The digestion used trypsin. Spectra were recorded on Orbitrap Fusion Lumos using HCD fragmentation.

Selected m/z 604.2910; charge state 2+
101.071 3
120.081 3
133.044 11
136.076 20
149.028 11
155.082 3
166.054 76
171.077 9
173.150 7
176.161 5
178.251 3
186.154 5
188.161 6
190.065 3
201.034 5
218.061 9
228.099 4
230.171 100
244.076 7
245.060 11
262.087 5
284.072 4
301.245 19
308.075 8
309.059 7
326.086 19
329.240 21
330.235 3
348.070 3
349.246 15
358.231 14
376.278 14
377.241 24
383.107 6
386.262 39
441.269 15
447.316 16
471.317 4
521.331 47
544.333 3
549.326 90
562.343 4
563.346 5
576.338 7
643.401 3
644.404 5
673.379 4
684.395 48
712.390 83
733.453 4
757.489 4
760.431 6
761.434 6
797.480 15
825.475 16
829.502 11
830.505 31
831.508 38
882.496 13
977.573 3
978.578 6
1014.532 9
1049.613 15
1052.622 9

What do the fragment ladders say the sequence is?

A precursor at m/z 604.2910 with charge 2+ means a neutral mass of 1206.567 Da.

Stepping through the y ions from the C-terminus, beginning from water plus a proton (19.018):
y1 166.054: +147.036 = M(+15.99)
y2 326.086: +160.032 = C(+57.02)
y3 383.107: +57.021 = G
Difference between MH+ and the last y ion: 824.47 = residues left unassigned

In the b series, reading runs from the N-terminus and begins at a proton (1.007):
b1 329.240: +328.233 = V with the terminal +229.16
b2 386.262: +57.022 = G
b3 549.326: +163.064 = Y
b4 712.390: +163.064 = Y
b5 825.475: +113.085 = L/I
b6 882.496: +57.021 = G
Beyond the last b ion, up to the whole peptide (MH+, less water): 307.07 = possibly C(+57.02) + M(+15.99) (order not shown)

Assigned peptide (+229.16)-VGYYIGC(+57.02)M(+15.99), theoretical mass 1206.562 Da. The mass differences alone cannot distinguish L from I.

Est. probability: 99%
Peak labels: {"166.05": "y1", "326.09": "y2", "383.11": "y3", "329.24": "b1", "386.26": "b2", "549.33": "b3", "712.39": "b4", "825.48": "b5", "882.50": "b6", "262.09": "y2-CH4SO", "308.08": "y2-H2O", "301.25": "a1", "521.33": "a3", "684.40": "a4", "797.48": "a5", "190.07": "internal GC(+57.02)-CO", "218.06": "internal GC(+57.02)", "133.04": "imm(C(cam))", "136.08": "imm(Y)", "230.17": "cleaved tag"}